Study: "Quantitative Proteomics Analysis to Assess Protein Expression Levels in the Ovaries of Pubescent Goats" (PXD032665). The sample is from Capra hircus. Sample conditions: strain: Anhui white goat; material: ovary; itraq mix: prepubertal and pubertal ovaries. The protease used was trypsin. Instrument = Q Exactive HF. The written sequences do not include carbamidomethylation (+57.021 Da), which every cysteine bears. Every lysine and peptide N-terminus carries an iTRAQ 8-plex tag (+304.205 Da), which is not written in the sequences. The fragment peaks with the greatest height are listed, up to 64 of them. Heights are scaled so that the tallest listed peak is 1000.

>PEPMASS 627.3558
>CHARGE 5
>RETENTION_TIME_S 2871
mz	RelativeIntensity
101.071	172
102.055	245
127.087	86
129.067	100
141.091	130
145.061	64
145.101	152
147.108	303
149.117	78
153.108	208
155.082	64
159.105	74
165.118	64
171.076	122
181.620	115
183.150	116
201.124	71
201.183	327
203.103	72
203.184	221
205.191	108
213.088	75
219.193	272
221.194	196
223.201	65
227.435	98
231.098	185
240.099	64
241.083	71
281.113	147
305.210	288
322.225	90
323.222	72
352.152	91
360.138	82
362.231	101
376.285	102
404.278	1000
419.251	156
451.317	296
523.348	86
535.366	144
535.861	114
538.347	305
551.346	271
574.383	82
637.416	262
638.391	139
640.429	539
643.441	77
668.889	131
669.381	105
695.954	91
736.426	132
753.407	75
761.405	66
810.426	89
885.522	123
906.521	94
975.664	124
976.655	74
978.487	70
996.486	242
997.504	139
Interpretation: VFSN(+0.98)GADLSGITEEQPLKVSK (confidence 95%)
Modified residues: deamidation on N4 | Chemical formula: C118[13C]21H230N33[15N]3O44 | Calculated monoisotopic mass: 3131.7482 Da | Precursor mass error: -1.8 ppm | Matched intensity: 45% | Bonds covered: 10 of 20 | Protein match: Serpin family A member 1 (SERPINA1, A0A452FJ07) | Position in protein: 333-353 | Neutral mass: 3131.743 Da
Peak identities:
immonium Q	101.071
immonium E	102.055
cleaved tag	305.210
int(TEE)	360.138
a1	376.285
b1	404.278
y1	451.317
a2	523.348
y4 2+	535.366
y2	538.347
b2	551.346
y3	637.416
y6 2+	640.429
int(PLK)	643.441
y7-NH3 2+	695.954
b4	753.407
b5	810.426
b7-H2O	978.487
b7	996.486